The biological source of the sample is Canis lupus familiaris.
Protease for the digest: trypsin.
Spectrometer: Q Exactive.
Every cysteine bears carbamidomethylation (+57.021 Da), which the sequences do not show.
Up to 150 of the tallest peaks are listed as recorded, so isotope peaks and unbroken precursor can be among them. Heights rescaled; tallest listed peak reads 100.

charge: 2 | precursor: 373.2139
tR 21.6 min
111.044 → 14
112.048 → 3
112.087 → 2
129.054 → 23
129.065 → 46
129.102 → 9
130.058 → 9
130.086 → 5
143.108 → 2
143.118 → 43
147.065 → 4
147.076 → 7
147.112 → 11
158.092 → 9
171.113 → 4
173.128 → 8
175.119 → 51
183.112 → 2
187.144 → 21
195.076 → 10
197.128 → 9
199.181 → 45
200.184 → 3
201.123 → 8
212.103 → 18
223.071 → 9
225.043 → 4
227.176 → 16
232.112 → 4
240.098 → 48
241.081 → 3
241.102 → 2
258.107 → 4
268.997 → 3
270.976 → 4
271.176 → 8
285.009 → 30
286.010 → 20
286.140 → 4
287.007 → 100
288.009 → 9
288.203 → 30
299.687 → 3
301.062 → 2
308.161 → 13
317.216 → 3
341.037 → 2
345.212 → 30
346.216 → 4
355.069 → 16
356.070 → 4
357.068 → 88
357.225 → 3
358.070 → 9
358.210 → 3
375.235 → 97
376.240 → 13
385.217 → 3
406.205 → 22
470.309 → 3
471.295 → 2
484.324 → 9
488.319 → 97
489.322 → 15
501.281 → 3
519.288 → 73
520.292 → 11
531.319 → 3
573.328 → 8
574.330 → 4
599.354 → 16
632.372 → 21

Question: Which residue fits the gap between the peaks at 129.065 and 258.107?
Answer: With a residue mass of 129.043, glutamate (E) matches the gap of 129.042.

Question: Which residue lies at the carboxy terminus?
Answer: It is arginine (R).

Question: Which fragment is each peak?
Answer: 175.119 -> y1, 288.203 -> y2, 375.235 -> y3, 488.319 -> y4, 129.065 -> b2, 258.107 -> b3, 158.092 -> y1-NH3, 271.176 -> y2-NH3, 357.225 -> y3-H2O, 358.210 -> y3-NH3, 470.309 -> y4-H2O, 471.295 -> y4-NH3, 599.354 -> y5-H2O, 240.098 -> b3-H2O, 112.087 -> imm R-NH3, 241.102 -> b3-H2O M+1, 376.240 -> y3 M+1, 489.322 -> y4 M+1

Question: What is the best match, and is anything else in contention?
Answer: AGELSLR [very likely]